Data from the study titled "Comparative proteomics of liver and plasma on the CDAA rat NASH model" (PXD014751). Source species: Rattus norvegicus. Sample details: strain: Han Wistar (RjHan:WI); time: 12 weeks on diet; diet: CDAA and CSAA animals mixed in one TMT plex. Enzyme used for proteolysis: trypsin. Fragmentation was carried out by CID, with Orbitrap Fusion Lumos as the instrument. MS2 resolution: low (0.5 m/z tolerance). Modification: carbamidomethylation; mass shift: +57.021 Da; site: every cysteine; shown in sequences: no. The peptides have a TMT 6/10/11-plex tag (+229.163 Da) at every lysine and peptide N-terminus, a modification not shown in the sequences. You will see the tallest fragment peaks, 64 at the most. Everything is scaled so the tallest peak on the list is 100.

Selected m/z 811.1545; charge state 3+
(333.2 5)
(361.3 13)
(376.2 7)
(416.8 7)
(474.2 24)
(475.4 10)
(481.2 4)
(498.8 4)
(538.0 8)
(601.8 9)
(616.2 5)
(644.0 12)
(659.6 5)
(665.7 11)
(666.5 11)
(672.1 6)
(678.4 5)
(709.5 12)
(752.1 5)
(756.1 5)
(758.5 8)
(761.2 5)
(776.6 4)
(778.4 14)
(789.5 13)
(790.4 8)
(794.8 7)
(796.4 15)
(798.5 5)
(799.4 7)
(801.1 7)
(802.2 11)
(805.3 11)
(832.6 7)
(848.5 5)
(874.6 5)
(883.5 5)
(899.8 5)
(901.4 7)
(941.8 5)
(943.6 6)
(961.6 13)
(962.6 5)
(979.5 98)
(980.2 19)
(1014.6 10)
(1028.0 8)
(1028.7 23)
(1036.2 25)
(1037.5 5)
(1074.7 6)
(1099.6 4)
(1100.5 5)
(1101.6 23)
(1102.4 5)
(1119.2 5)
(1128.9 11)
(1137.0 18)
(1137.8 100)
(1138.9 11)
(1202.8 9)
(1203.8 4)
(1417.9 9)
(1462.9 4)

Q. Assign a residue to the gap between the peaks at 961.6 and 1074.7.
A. Between the peaks lies a gap of 113.1, matching leucine or isoleucine (L/I), for which the residue mass is 113.1.

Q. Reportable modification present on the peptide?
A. No modifications to list.

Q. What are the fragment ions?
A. {"376.2": "y1 +K", "832.6": "y3 +KV", "961.6": "y4 +E", "1074.7": "y5 +I", "538.0": "y5^2+", "1202.8": "y7 +GA", "601.8": "y7^2+", "1417.9": "y9 +SQ", "709.5": "y9^2+", "1036.2": "y15^2+", "361.3": "b1 +M", "474.2": "b2 +L", "901.4": "b6", "1014.6": "b7 +I", "1101.6": "b8 +S", "644.0": "b10^2+ +QG", "1028.7": "b15^2+", "943.6": "y4-H2O", "1128.9": "y6-NH3", "883.5": "b6-H2O", "333.2": "a1", "979.5": "y14^2+ or b14^2+", "805.3": "prec-H2O^3+", "962.6": "y4 isotope", "1203.8": "y7 isotope"}

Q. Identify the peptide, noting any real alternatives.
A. MLPTQTISQGAIEKVK
Est. probability: 99%
Other candidates: none

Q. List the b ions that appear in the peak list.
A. b1, b2, b6, b7, b8, b10 and b15.

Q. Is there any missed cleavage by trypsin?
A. The count is 1, after K14.